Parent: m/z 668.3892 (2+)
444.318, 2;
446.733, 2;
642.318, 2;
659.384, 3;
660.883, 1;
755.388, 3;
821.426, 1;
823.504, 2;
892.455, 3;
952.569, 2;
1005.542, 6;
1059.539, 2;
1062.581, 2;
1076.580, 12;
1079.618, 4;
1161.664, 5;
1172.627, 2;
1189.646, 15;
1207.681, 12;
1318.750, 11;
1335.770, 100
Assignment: KQQQELHLALK
Match probability: 0.99
Calculated mass: 1334.7670 Da
Precursor mass error: -2.4 ppm
Bonds covered: 8 of 10
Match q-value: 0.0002
Species: Homo sapiens
Measured neutral mass: 1334.764 Da
Interpreted peaks:
* 444.318 = y4
* 823.504 = y7 +ELH
* 1079.618 = y9 +QQ
* 1207.681 = y10 +Q
* 642.318 = b5
* 892.455 = b7 +LH
* 446.733 = b7++
* 1005.542 = b8 +L
* 1076.580 = b9 +A
* 1189.646 = b10 +L
* 1062.581 = y9-NH3
* 1059.539 = b9-NH3
* 1172.627 = b10-NH3
* 1161.664 = a10
* 659.384 = p-H2O++
* 1335.770 = p

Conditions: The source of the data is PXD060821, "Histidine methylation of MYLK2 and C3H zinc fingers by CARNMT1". Species listed for the study: Caenorhabditis elegans and Homo sapiens. Sample details: strain: Flp-In T-REx 293 (HEK293-derived). The sample was digested using trypsin. Data were collected on timsTOF Pro.